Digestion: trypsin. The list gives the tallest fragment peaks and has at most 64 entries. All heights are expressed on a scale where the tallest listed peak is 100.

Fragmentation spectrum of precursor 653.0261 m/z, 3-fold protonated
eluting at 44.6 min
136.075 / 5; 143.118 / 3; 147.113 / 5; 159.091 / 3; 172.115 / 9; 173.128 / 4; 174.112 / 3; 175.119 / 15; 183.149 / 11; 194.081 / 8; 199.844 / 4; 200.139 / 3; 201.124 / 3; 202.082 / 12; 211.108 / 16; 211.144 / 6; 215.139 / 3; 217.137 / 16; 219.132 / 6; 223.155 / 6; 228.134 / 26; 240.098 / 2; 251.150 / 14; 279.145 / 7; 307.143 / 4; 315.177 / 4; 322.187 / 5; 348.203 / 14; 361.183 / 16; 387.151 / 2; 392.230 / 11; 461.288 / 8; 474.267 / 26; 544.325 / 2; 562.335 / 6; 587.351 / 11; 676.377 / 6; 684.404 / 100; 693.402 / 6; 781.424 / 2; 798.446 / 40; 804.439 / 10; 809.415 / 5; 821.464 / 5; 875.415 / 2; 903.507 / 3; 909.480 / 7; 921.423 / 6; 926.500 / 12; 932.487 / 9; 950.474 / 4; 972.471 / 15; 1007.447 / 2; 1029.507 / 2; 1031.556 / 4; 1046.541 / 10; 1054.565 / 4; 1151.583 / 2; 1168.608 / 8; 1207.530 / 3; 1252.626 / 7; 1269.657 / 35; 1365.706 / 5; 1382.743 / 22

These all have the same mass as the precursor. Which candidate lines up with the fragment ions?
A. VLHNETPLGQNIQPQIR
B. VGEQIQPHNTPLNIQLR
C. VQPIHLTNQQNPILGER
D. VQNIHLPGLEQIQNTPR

Answer: C, VQPIHLTNQQNPILGER. Matched b and y ions stand at 2 for A, 1 for B, 14 for C and 2 for D.

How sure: 0.99
Fragment ions: {"y1": 175.12, "int PI-CO": 183.15, "a2": 200.14, "b2-NH3": 211.11, "int PI": 211.14, "int LT": 215.14, "int IH-CO": 223.16, "b2": 228.13, "int IH": 251.15, "int PIH": 348.20, "y3": 361.18, "int PIHL": 461.29, "y4": 474.27, "int PIHLT": 562.34, "y5": 587.35, "int PIHLTN": 676.38, "y6": 684.40, "y7-NH3": 781.42, "y7": 798.45, "b8": 903.51, "y8-NH3": 909.48, "y8": 926.50, "b9": 1031.56, "y9": 1054.57, "y10-NH3": 1151.58, "y10": 1168.61, "y11-NH3": 1252.63, "y11": 1269.66, "y12-NH3": 1365.71, "y12": 1382.74}